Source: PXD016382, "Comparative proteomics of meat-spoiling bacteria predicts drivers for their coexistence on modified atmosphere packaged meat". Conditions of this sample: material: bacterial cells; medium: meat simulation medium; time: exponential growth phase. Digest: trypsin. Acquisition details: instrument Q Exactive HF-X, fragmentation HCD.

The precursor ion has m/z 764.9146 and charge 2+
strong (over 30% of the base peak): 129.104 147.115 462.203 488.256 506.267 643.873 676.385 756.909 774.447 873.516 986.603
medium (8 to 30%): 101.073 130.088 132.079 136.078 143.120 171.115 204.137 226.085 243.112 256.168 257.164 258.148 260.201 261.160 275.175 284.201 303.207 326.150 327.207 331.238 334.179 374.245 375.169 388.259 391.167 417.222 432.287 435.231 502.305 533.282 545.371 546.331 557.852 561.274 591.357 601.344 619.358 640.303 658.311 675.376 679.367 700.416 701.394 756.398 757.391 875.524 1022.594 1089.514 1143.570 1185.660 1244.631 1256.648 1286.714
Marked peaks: 676.385 is y5; 875.524 is y7; 1022.594 is y8; 1185.660 is y9; 1286.714 is y10; 243.112 is b2; 226.085 is b2-NH3; 326.150 is b3-H2O; 756.398 is p-NH3++; 101.073 is Q immonium; 136.078 is Y immonium
Peptide call: NQTYFAKPQYLR (prob. 90%)
Theoretical neutral mass: 1527.7834 Da; Mass error: +20.4 ppm; Matched intensity: 14%; Measured neutral mass: 1527.815 Da; Residues whose order the peaks leave open: N1-Q2, A6-K7, P8-R12
Looks chimeric with: EDGDKIVVESALQK, 2+, precursor 765.91. Ions: 147.115 is y1; 275.175 is y2; 388.259 is y3; 546.331 is y5; 658.311 is b6; 675.376 is y6; 774.447 is y7; 873.516 is y8; 986.603 is y9; 1143.570 is b11; 1256.648 is b12